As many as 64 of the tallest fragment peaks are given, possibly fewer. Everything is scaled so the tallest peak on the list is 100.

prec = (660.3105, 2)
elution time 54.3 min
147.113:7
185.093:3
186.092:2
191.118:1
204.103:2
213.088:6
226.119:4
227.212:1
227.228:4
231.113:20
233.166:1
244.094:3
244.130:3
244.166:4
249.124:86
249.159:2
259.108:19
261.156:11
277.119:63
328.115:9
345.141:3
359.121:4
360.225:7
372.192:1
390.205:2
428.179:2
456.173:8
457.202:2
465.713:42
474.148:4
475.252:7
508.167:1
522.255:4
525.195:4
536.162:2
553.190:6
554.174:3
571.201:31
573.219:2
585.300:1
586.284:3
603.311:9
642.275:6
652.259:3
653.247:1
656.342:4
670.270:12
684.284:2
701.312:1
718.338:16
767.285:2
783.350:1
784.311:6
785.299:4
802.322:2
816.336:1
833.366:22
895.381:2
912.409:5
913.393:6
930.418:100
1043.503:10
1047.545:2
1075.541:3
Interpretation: EFLPDDQDVNK, probability 0.99
Modified residues: none; Matched intensity: 83%; Backbone bonds with an ion: 9 of 10; Species: Danio rerio; Measured neutral mass: 1318.606 Da; Order not shown by the fragments: E1-F2
Ions assigned: 147.11 y1, 185.09 int(PD-CO), 213.09 int(PD), 244.09 int(DQ), 244.13 y2-NH3, 249.12 a2, 259.11 b2-H2O, 261.16 y2, 277.12 b2, 328.12 int(PDD), 359.12 int(DDQ), 360.23 y3, 372.19 b3-H2O, 390.21 b3, 456.17 int(PDDQ), 457.20 y8-NH3 2+, 465.71 y8 2+, 474.15 int(DDQD), 475.25 y4, 522.26 y9 2+, 571.20 int(PDDQD), 585.30 y5-H2O, 586.28 y5-NH3, 603.31 y5, 670.27 int(PDDQDV), 701.31 y6-NH3, 718.34 y6, 816.34 y7-NH3, 833.37 y7, 912.41 y8-H2O, 913.39 y8-NH3, 930.42 y8, 1043.50 y9

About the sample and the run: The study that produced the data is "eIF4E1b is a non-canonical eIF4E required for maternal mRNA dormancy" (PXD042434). The sample under study is from Danio rerio. Enzyme: trypsin. Fragmentation method: HCD.